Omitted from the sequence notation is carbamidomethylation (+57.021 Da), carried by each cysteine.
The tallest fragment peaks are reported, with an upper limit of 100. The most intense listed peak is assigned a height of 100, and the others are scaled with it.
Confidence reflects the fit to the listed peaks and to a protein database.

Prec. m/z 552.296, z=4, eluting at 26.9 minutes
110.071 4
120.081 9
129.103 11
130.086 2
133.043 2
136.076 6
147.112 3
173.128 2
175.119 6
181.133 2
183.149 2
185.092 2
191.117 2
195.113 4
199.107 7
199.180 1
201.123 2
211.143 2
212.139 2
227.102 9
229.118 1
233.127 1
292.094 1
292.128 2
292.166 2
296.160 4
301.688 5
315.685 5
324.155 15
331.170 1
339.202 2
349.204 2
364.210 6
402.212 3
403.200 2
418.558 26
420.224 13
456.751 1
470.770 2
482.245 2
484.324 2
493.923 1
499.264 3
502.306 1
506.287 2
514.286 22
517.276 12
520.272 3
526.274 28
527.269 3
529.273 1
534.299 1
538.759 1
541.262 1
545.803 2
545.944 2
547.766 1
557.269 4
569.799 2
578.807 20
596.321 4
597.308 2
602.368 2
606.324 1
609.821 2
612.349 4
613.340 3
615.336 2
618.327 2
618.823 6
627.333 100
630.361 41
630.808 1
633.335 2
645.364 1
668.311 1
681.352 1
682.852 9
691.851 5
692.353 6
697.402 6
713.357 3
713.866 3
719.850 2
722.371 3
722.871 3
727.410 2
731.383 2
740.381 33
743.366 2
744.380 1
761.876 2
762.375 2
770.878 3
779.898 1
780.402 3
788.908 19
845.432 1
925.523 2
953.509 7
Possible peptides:
#1 KYQPLPPEPESSRPPLSQR (99%)
Elemental formula: C98H156N28O30
Theoretical neutral mass: 2205.1542 Da
Bonds covered: 14 of 18
Precursor neutral mass: 2205.155 Da
What each peak is:
ion	m/z
Y immonium	136.076
int. LS-CO	173.128
y1	175.119
int. PL-CO	183.149
int. PP	195.113
int. PE-CO	199.107
int. LS	201.123
int. PL	211.143
int. PE	227.102
int. YQ	292.128
b2	292.166
b5++	315.685
int. PPE	324.155
int. SSR	331.170
int. QPL	339.202
y6++	349.204
b6++	364.210
b3-H2O	402.212
b3-NH3	403.200
y11+++	418.558
b3	420.224
y8++	470.770
y13+++	493.923
b4-H2O	499.264
y9++	514.286
b4	517.276
y18++++	520.272
y14+++	526.274
int. PESSR	557.269
y10-H2O++	569.799
y10++	578.807
y16+++	596.321
a5	602.368
b16+++	606.324
b5-H2O	612.349
b5-NH3	613.340
y11-H2O++	618.327
y11-NH3++	618.823
y11++	627.333
b5	630.361
y12-H2O++	682.852
y12++	691.851
y12++ isotope	692.353
y6	697.402
b6	727.410
y13-H2O++	731.383
y13++	740.381
y14-H2O++	779.898
y14++	788.908
b8	953.509

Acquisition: Recorded for this sample: run type: standard. The spectra were recorded with HCD fragmentation. No biological sample was used; the peptides were synthesised.